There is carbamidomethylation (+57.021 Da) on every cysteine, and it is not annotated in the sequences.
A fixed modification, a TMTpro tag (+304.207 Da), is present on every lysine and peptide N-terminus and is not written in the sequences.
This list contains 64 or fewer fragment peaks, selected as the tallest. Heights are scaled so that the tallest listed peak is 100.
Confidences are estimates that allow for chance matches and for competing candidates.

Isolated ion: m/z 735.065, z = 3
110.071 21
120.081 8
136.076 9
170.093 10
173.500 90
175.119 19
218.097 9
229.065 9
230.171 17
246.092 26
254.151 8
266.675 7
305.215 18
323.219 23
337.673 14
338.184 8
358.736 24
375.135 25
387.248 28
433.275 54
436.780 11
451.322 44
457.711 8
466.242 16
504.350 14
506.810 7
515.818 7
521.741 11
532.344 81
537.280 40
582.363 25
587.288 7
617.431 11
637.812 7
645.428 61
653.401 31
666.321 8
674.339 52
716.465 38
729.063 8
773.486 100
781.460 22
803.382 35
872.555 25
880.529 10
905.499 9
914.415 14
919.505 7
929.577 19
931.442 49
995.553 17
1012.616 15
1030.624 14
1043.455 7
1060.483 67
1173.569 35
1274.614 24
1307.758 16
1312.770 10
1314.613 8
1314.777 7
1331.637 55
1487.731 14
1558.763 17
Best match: QVIAGVGTLEQEHAQYR
Probability: 99%
Mods: only the fixed ones
Formula: C90[13C]7H156N26[15N]2O30
Share of listed intensity explained: 66%
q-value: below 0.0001
Neutral mass: 2202.173 Da
Assigned peaks: H immonium (110.071); Y immonium (136.076); y1 (175.119); whole tag (305.215); y5++ (337.673); y2 (338.184); b1 (433.275); y7-NH3++ (457.711); y3 (466.242); a2 (504.350); y8-H2O++ (521.741); b2 (532.344); y4 (537.280); y9++ (587.288); a3 (617.431); y10++ (637.812); b3 (645.428); y11++ (666.321); y5 (674.339); b4 (716.465); precursor-H2O+++ (729.063); b5 (773.486); y6 (803.382); b6 (872.555); y7-NH3 (914.415); b7 (929.577); y7 (931.442); b8-H2O (1012.616); b8 (1030.624); y8-NH3 (1043.455); y8 (1060.483); y9 (1173.569); y10 (1274.614); y11-NH3 (1314.613); y11 (1331.637); y13 (1487.731); y14 (1558.763)

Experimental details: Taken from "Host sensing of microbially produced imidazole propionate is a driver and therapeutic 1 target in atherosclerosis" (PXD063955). The sample is from Mus musculus. Cleaved with trypsin. Acquisition: HCD on Orbitrap Fusion.